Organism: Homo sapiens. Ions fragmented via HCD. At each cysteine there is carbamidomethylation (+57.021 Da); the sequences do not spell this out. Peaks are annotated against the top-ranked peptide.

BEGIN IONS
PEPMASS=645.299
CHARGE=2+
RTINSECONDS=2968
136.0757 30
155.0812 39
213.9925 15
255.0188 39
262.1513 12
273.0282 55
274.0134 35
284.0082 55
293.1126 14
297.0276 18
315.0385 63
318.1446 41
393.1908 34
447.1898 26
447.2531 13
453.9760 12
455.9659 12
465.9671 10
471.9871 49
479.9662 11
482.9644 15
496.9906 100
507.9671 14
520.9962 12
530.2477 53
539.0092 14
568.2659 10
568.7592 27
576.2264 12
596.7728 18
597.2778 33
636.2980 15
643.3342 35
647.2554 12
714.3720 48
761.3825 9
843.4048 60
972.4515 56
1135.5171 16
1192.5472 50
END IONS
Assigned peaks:
| m/z | ion |
|---|---|
| 262.1513 | y2 +SR |
| 393.1908 | y3 +M |
| 530.2477 | y4 +H |
| 643.3342 | y5 +L |
| 714.3720 | y6 +A |
| 843.4048 | y7 +E |
| 972.4515 | y8 +E |
| 1135.5171 | y9 +Y |
| 568.2659 | y9^2 |
| 1192.5472 | y10 +G |
| 596.7728 | y10^2 |
| 155.0812 | b2 +PG |
| 318.1446 | b3 +Y |
| 447.1898 | b4 +E |
| 576.2264 | b5 +E |
| 647.2554 | b6 +A |
| 636.2980 | precursor-18^2 |
| 293.1126 | int(YE) |
| 136.0757 | imm Y |
Rank 1: PGYEEALHMSR, 99%
PTMs: none
Formula: C55H84N16O18S
Monoisotopic mass: 1288.5870 Da
Matched intensity: 49%
Protein: Transmembrane protein 52B (TMEM52B, Q4KMG9)
Protein positions: 136-146
Organism: Homo sapiens
Precursor neutral mass: 1288.583 Da
Residues the ladder does not order: S10-R11